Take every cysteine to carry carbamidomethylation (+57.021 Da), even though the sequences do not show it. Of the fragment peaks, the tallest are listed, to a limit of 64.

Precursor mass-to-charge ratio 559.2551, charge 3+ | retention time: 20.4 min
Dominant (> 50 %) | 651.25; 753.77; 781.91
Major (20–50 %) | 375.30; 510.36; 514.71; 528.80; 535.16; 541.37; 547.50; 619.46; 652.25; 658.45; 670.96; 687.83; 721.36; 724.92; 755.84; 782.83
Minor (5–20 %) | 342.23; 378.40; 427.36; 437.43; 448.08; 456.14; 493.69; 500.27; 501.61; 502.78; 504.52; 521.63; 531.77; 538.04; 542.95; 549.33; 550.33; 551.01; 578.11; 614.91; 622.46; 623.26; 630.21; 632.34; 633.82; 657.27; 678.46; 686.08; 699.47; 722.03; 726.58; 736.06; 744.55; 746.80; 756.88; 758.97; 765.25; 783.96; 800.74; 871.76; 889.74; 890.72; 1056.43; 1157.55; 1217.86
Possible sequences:
  IGGM(ox)GSTGSSTANHVHF [0.99]
Modifications: oxidation on M4; Elemental formula: C69H106N22O25S; Calculated mass: 1674.7420 Da; Mass error: +0.9 ppm; Matched intensity: 38%; Bond coverage: 8 of 16; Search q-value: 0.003; Precursor neutral mass: 1674.743 Da; Peptide ends: one end was not made by the enzyme
Peaks accounted for: 500.27 = y9++; 1056.43 = y10; 528.80 = y10++; 1157.55 = y11; 651.25 = y13++; 724.92 = y14++; 753.77 = y15++; 502.78 = y15+++; 781.91 = y16++; 375.30 = b4; 755.84 = b16++; 504.52 = b16+++; 744.55 = y15-H2O++; 678.46 = b15-H2O++; 746.80 = b16-H2O++

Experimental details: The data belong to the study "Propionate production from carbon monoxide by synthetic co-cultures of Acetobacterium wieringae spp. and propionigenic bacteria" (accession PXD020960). Species in the dataset: Acetobacterium wieringae and Anaerotignum neopropionicum DSM 3847. Experimental condition: strain: Acetobacterium wieringae strain JM + Anaerotignum neopropionicum DSM 3847; material: cell pellet; treatment: carbon monoxide with 20 mM acetate; medium: basal medium with 1 mM formate, 0.1 g/L yeast extract, 20 mM acetate, CO/N2/CO2 (50:30:20) headspace; time: day 15; extract: SDS lysate, in-gel trypsin digest; fraction: gel slice 4. Enzyme used for proteolysis: trypsin. Instrument and fragmentation method: LTQ Orbitrap, CID. Fragments were measured at unit resolution, so match them within 0.5 m/z.